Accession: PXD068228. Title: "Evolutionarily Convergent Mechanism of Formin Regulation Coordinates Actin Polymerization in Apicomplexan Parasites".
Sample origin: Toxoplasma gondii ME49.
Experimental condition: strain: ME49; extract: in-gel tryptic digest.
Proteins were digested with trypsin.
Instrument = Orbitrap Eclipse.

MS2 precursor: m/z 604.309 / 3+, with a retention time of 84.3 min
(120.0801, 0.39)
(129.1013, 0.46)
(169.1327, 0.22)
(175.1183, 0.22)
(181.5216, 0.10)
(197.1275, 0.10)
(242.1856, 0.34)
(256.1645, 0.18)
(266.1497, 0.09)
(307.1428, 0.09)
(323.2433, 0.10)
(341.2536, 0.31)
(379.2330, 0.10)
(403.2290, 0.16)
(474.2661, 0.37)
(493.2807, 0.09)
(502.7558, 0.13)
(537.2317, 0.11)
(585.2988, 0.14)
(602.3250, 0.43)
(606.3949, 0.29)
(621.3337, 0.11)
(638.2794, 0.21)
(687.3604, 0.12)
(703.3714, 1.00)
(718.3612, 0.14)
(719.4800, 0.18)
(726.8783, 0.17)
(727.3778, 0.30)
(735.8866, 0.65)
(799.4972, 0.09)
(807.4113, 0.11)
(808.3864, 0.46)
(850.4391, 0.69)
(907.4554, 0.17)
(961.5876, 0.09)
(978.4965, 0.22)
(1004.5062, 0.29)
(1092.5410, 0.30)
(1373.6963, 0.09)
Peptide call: AGM[Oxidation]VLTFAPVGLTTEC[Carbamidomethyl]K (90%)
Elemental formula: C79H131N19O25S2
Intensity explained: 26%
Cleavages seen: 6 of 16
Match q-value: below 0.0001
Taxon: Toxoplasma gondii
Observed mass: 1809.905 Da
Residues whose order the peaks leave open: A1-A8, G11-L12, T14-E15, C16-K17
Marked peaks:
(120.0801, 0.39) [imm F]
(129.1013, 0.46) [y(1)-H2O]
(169.1327, 0.22) [?]
(175.1183, 0.22) [?]
(181.5216, 0.10) [?]
(197.1275, 0.10) [?]
(242.1856, 0.34) [?]
(256.1645, 0.18) [?]
(266.1497, 0.09) [?]
(307.1428, 0.09) [y(2)]
(323.2433, 0.10) [?]
(341.2536, 0.31) [?]
(379.2330, 0.10) [?]
(403.2290, 0.16) [?]
(474.2661, 0.37) [?]
(493.2807, 0.09) [?]
(502.7558, 0.13) [y(9)(2+)]
(537.2317, 0.11) [y(4)]
(585.2988, 0.14) [?]
(602.3250, 0.43) [?]
(606.3949, 0.29) [?]
(621.3337, 0.11) [?]
(638.2794, 0.21) [y(5)]
(687.3604, 0.12) [?]
(703.3714, 1.00) [?]
(718.3612, 0.14) [b(7)-H2O]
(719.4800, 0.18) [?]
(726.8783, 0.17) [?]
(727.3778, 0.30) [?]
(735.8866, 0.65) [?]
(799.4972, 0.09) [?]
(807.4113, 0.11) [b(8)]
(808.3864, 0.46) [y(7)]
(850.4391, 0.69) [?]
(907.4554, 0.17) [y(8)]
(961.5876, 0.09) [?]
(978.4965, 0.22) [?]
(1004.5062, 0.29) [y(9)]
(1092.5410, 0.30) [?]
(1373.6963, 0.09) [?]